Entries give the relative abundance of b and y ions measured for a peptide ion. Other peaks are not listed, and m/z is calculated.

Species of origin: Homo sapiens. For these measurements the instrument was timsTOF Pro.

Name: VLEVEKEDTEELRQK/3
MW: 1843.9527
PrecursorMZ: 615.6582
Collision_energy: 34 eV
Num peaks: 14
342.202 83 b3
544.357 92 y4
574.283 77 y9^2
638.331 87 y10^2
702.852 97 y11^2
752.386 76 y12^2
802.442 26 y6
816.907 100 y13^2
873.449 86 y14^2
903.489 50 y7
942.478 8 b8
1018.516 59 y8
1147.559 48 y9
1275.654 23 y10

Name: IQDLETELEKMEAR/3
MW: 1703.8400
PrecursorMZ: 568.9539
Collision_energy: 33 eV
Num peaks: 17
246.156 77 y2
317.671 61 y5^2
375.199 30 y3
503.255 79 y8^2
506.239 86 y4
553.779 83 y9^2
600.311 100 b10^2
618.300 39 y10^2
634.334 35 y5
665.832 58 b11^2
732.356 49 y12^2
763.377 58 y6
796.385 59 y13^2
876.461 99 y7
1005.503 62 y8
1106.551 22 y9
1235.594 26 y10

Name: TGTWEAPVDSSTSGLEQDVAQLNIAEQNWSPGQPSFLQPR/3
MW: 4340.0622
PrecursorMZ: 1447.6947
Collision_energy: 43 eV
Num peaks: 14
272.172 52 y2
400.230 99 y3
446.203 69 b4
513.314 39 y4
575.246 55 b5
660.383 74 y5
747.415 43 y6
842.404 44 b8
844.468 53 y7
885.932 36 y15^2
921.450 100 y16^2
1126.600 43 y10
1213.632 7 y11
1511.755 44 y27^2

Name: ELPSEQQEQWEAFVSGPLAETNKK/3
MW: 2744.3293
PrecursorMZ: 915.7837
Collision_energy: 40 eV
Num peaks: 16
490.298 20 y4
522.788 45 y10^2
681.375 100 y13^2
684.320 40 b6
690.378 18 y6
812.378 46 b7
900.515 23 y8
957.536 48 y9
967.486 82 y17^2
1031.516 86 y18^2
1044.568 40 y10
1095.545 66 y19^2
1143.637 34 y11
1252.109 46 y22^2
1255.559 55 b10
1455.639 59 b12